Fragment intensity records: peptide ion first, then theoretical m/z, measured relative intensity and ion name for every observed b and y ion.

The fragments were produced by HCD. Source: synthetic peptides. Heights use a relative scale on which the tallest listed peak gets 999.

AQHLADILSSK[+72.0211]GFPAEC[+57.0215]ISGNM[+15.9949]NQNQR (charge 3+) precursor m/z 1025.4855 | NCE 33
175.119;319 [y1]
303.178;233 [y2]
330.165;74 [y5++]
337.162;457 [b3]
417.220;356 [y3]
450.246;350 [b4]
521.283;201 [b5]
545.279;132 [y4]
636.310;764 [b6]
659.322;247 [y5]
749.394;899 [b7]
806.357;122 [y6]
862.478;539 [b8]
949.510;325 [b9]
977.422;473 [y8]
1036.542;149 [b10]
1064.454;999 [y9]
1177.538;247 [y10]
1236.658;116 [b11]
1293.680;355 [b12]
1440.748;387 [b13]

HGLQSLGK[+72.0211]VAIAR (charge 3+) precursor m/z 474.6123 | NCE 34
175.119;528 [y1]
195.088;134 [b2]
218.619;23 [b4++]
246.156;170 [y2]
308.172;139 [b3]
359.240;297 [y3]
365.235;46 [y6++]
430.277;999 [y4]
436.230;232 [b4]
523.262;360 [b5]
529.346;887 [y5]
636.346;116 [b6]
693.368;171 [b7]
729.462;187 [y6]
786.483;617 [y7]
893.484;213 [b8]
992.552;16 [b9]
1063.589;17 [b10]

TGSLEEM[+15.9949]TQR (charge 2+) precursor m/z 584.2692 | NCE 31
159.076;706 [b2]
175.119;645 [y1]
246.108;774 [b3]
303.178;286 [y2]
359.193;184 [b4]
404.225;243 [y3]
461.719;94 [y7++]
505.235;32 [y8++]
533.745;44 [y9++]
551.261;287 [y4]
680.303;890 [y5]
809.346;999 [y6]
922.430;204 [y7]
1009.462;141 [y8]
1066.483;64 [y9]

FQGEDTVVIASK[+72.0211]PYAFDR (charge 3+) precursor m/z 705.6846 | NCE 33
175.119;382 [y1]
219.111;36 [y3++]
276.134;123 [b2]
333.156;26 [b3]
384.687;38 [y6++]
462.198;42 [b4]
508.251;127 [y4]
577.225;52 [b5]
671.315;86 [y5]
768.367;999 [y6]
777.341;143 [b7]
876.410;100 [b8]
968.484;64 [y7]
1055.516;222 [y8]
1126.553;173 [y9]
1239.637;79 [y10]

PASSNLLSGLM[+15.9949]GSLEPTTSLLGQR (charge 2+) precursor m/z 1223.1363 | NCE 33
169.097;138 [b2]
175.119;353 [y1]
256.129;156 [b3]
360.199;389 [y3]
457.204;164 [b5]
570.288;347 [b6]
673.399;181 [y6]
683.372;127 [b7]
774.447;147 [y7]
972.547;999 [y9]
1101.590;337 [y10]
1214.674;128 [y11]
1358.727;423 [y13]
1505.763;149 [y14]
1762.900;132 [y17]

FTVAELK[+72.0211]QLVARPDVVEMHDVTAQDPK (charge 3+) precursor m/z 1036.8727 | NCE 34
147.113;128 [y1]
244.129;627 [y4++]
244.166;999 [y2]
249.123;230 [b2]
348.192;105 [b3]
359.193;52 [y3]
419.229;78 [b4]
487.251;45 [y4]
505.749;35 [y9++]
548.271;58 [b5]
558.288;70 [y5]
659.336;120 [y6]
661.356;28 [b6]
758.404;107 [y7]
840.898;29 [y15++]
873.431;105 [y8]
918.949;50 [y16++]
954.468;68 [y17++]
989.530;52 [b8]
1004.002;116 [y18++]
1010.490;178 [y9]
1060.544;121 [y19++]
1124.573;115 [y20++]
1141.531;59 [y10]
1176.107;48 [b20++]
1224.631;255 [y21++]
1225.641;255 [b21++]
1270.573;62 [y11]
1281.173;103 [y22++]
1345.695;100 [y23++]
1381.213;111 [y24++]
1433.226;71 [b25++]
1468.710;39 [y13]
1640.901;35 [b14]
1680.790;29 [y15]

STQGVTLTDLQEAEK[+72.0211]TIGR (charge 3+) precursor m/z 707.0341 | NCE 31
175.119;358 [y1]
189.087;153 [b2]
232.140;939 [y2]
317.146;108 [b3]
323.698;57 [y5++]
345.224;395 [y3]
374.167;354 [b4]
388.219;47 [y6++]
423.738;49 [y7++]
446.272;781 [y4]
473.235;411 [b5]
552.288;51 [y9++]
574.283;136 [b6]
608.830;11 [y10++]
646.388;631 [y5]
687.367;52 [b7]
775.431;805 [y6]
788.415;66 [b8]
823.933;5 [y14++]
837.415;8 [b15++]
846.468;999 [y7]
873.468;40 [y15++]
901.978;6 [y16++]
903.442;142 [b9]
975.511;747 [y8]
1016.526;64 [b10]
1016.531;64 [y18++]
1103.569;376 [y9]
1144.584;50 [b11]
1216.653;46 [y10]
1273.627;29 [b12]
1331.680;52 [y11]
1344.664;3 [b13]
1432.728;55 [y12]
1473.707;30 [b14]
1545.812;16 [y13]
1646.859;7 [y14]